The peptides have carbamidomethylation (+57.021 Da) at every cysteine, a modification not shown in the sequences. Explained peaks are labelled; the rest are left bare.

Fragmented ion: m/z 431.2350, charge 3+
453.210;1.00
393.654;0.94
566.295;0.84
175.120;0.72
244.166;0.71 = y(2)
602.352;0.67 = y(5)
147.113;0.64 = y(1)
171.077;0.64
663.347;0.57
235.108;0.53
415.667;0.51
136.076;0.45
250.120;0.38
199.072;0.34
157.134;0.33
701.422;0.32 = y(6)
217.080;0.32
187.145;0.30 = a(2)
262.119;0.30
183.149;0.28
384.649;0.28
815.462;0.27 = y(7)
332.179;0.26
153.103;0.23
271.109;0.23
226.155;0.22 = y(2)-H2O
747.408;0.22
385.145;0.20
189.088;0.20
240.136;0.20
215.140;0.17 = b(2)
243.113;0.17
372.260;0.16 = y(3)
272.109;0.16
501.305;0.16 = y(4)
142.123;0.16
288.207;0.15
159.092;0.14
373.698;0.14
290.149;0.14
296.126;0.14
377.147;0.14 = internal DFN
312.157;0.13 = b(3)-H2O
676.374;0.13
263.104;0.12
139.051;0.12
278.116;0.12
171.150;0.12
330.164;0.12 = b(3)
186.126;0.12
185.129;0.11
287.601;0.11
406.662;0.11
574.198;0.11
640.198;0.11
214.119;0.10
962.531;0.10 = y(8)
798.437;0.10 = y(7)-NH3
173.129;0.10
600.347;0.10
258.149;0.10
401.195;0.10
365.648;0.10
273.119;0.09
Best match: ITDFNVTEKPK
Estimated probability: 99%
Modifications: none; Elemental formula: C58H94N14O19; Error: +0.9 ppm; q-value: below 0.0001; Observed mass: 1290.683 Da; Order not fixed by the main ion series: I1-T2

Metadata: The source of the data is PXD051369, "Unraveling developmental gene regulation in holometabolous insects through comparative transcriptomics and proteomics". Taxonomy: Bombyx mori. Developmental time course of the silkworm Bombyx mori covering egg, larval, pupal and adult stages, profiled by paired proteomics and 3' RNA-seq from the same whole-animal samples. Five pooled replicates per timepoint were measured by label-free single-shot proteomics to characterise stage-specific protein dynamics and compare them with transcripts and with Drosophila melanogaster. Sample details: material: whole animal; time: pupa, day 3 post-pupation; stage: pupa. For digestion, trypsin was used. Setup: Orbitrap Exploris 480, HCD.